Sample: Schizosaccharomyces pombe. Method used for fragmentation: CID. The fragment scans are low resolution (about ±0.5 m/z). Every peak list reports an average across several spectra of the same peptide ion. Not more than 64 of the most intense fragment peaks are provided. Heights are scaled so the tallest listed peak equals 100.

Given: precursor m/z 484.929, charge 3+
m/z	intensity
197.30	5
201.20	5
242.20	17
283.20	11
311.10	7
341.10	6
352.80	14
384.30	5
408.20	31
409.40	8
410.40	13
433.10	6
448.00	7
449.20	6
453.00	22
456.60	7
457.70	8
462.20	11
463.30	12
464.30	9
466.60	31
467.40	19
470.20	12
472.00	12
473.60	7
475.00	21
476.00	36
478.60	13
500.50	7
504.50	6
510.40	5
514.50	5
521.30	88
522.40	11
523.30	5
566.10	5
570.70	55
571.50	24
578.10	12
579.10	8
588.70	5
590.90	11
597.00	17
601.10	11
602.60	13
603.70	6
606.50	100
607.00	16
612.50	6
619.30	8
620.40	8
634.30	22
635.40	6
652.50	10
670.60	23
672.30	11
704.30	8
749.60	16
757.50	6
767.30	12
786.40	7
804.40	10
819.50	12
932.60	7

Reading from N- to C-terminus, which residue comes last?
K, lysine.

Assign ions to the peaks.
408.20: y3 | 521.30: y4 | 634.30: y5 | 749.60: y6 | 606.50: y10++ | 670.60: y11++ | 242.20: b2 | 704.30: b6 | 352.80: b6++ | 819.50: b7 | 410.40: b7++ | 932.60: b8 | 466.60: b8++ | 457.70: b8-H2O++ | 409.40: y3 isotope | 522.40: y4 isotope | 635.40: y5 isotope

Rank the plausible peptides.
IKPSYDDLINFK
Confidence in the match: confident, 99%

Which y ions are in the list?
y3, y4, y5, y6, y10 and y11.